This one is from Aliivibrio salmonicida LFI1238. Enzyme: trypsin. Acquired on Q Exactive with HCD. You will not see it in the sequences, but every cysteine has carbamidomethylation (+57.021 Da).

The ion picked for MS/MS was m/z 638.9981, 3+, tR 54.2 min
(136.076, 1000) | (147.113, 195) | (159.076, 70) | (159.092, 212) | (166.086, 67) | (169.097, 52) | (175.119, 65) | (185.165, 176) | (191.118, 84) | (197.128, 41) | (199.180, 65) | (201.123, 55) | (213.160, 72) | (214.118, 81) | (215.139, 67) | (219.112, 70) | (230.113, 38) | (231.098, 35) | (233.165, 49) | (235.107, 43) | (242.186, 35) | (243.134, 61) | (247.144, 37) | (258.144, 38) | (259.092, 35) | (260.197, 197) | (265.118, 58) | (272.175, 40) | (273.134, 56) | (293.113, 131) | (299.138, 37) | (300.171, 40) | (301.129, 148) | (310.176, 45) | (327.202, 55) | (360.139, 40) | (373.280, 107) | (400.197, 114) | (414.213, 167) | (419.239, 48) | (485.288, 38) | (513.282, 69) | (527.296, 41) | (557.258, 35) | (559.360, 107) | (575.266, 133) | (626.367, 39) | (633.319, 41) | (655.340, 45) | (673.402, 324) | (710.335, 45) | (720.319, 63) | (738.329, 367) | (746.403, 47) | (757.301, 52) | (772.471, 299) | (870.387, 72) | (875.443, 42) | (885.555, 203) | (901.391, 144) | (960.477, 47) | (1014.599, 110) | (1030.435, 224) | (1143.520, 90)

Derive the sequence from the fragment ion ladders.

The precursor at m/z 638.9981, charge 3+, has a neutral mass of 1913.972 Da.

y series, reading in from the C-terminus, initial value water plus a proton (19.018):
y1 147.113: +128.095 = K
y2 260.197: +113.084 = L/I
y3 373.280: +113.083 = L/I
y4 559.360: +186.080 = W
y5 673.402: +114.042 = N
y6 772.471: +99.069 = V
y7 885.555: +113.084 = L/I
y8 1014.599: +129.044 = E
From the final y ion to the whole peptide (MH+): 900.38 = an open gap

The b-ion series, read from the N-terminus, with a start of 1.007 (one proton):
b(n) 575.266: +574.259 = an open gap
b(n) 738.329: +163.063 = Y
b(n) 901.391: +163.062 = Y
b(n) 1030.435: +129.044 = E
b(n) 1143.520: +113.085 = L/I

Together the steps give [574.259 Da]YYELVNWLLK, with each open stretch written as its mass. L is written for L/I.

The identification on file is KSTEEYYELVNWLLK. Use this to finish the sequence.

KSTEE accounts for the 574.259 gap (calc. 574.260).
Calculated mass 1913.977 Da; observed 1913.972 Da.

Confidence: high
Peaks accounted for:
mz,ion
136.08,immonium Y
147.11,y1+
185.17,internal LV-CO
213.16,internal LV
214.12,internal VN
215.14,internal EL-CO
231.10,internal TE
242.19,y2-H2O+
243.13,internal EL
259.09,internal EE
260.20,y2+
265.12,internal EY-CO
272.18,internal WL-CO
273.13,internal NW-CO
293.11,internal EY
300.17,internal WL
301.13,internal NW
327.20,internal LVN
360.14,internal TEE
373.28,y3+
400.20,internal VNW
414.21,internal NWL
513.28,internal LVNW
527.30,internal NWLL
557.26,b5-H2O+
559.36,y4+
575.27,b5+
633.32,p-NH3+++
673.40,y5+
710.34,a6+
720.32,b6-H2O+
738.33,b6+
772.47,y6+
885.56,y7+
901.39,b7+
1014.60,y8+
1030.44,b8+
1143.52,b9+